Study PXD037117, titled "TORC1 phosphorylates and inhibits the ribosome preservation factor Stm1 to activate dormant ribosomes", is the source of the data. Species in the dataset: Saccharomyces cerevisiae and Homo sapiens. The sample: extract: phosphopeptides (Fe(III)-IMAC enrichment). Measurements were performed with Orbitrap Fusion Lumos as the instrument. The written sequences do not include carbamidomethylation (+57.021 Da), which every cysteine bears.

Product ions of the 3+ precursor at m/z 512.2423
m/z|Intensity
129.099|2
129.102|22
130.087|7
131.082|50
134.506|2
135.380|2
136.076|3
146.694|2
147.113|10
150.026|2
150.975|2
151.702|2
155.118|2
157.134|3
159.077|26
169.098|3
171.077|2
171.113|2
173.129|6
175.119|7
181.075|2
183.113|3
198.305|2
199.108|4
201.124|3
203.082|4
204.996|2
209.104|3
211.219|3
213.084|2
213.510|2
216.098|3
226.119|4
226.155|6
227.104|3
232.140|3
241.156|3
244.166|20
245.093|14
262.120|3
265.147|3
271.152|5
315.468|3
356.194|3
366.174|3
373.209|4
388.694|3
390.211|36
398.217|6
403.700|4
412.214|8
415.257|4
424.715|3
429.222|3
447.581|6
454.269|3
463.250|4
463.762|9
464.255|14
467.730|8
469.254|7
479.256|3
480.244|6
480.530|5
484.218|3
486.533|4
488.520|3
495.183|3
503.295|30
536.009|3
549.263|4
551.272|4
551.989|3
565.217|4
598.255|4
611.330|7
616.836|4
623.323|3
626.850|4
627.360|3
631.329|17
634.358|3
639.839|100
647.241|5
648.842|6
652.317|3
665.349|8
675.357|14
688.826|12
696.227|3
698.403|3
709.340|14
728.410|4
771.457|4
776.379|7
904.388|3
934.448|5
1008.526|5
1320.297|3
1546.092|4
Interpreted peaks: y1 +R at 175.119, y2 +G at 232.140, y4 +GT at 390.211, y5 +L at 503.295, y7 +PQ at 728.410, y14++ at 688.826, b2 +SA at 159.077, b3 +G at 216.098, b5 +GR at 429.222, y7-NH3++ at 356.194, y11-H3PO4 at 1008.526, y13-H3PO4++ at 611.330, y14-H3PO4++ at 639.839, y15-H3PO4++ at 675.357, b9-H3PO4 at 709.340, b10-H3PO4++ at 403.700, b11-H3PO4 at 934.448, b11-H3PO4++ at 467.730, a2 at 131.082, internal-LG at 171.113, internal-PQ at 226.119, internal-GGR at 271.152
Assignment: SAGGRPGS[+79.9663]GPQLGTGR (prob. 99%)
Mods: phosphorylation on S8 | Intensity explained: 49% | Cleavages seen: 8 of 15 | Neutral mass: 1533.705 Da | Residues the ladder does not order: S1-A2, G4-R5, P6-G9, P10-Q11, G13-T14